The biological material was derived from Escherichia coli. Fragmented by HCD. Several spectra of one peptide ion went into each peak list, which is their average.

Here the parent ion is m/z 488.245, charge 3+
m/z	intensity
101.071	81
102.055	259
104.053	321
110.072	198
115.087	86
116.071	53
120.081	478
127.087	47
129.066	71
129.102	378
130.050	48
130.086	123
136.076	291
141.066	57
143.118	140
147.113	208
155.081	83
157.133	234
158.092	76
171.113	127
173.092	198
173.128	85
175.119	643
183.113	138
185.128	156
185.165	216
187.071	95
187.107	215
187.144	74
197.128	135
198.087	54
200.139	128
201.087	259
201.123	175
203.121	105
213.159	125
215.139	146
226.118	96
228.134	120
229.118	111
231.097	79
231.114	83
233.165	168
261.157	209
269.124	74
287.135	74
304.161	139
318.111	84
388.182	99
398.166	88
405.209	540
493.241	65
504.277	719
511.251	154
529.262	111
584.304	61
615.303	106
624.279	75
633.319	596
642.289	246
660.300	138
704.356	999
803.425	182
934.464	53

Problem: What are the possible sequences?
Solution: LAGTGEMVAEVTER (almost certain)

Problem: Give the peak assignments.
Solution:
* 101.071 = internal AG-28
* 102.055 = Imm-E
* 104.053 = Imm-M
* 129.066 = internal AG
* 143.118 = internal VA-28
* 157.133 = a2
* 158.092 = y1-17
* 171.113 = internal VA
* 173.092 = internal AE-28
* 173.128 = internal VT-28
* 175.119 = y1
* 183.113 = internal VT-18
* 185.128 = b2
* 187.071 = internal GE
* 201.087 = internal AE
* 201.123 = internal VT
* 203.121 = internal MV-28
* 229.118 = internal EV
* 231.097 = internal TE
* 231.114 = internal MV
* 287.135 = y2-17
* 304.161 = y2
* 318.111 = internal GEM
* 388.182 = y3-17
* 405.209 = y3
* 504.277 = y4
* 511.251 = b6-18
* 529.262 = b6
* 615.303 = y5-18
* 633.319 = y5
* 642.289 = b7-18
* 660.300 = b7
* 704.356 = y6
* 803.425 = y7
* 934.464 = y8

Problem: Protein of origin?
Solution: Phosphoserine phosphatase (serB, P0AGB0), residues 133 to 146.

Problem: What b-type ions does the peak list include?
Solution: b2, b6 and b7.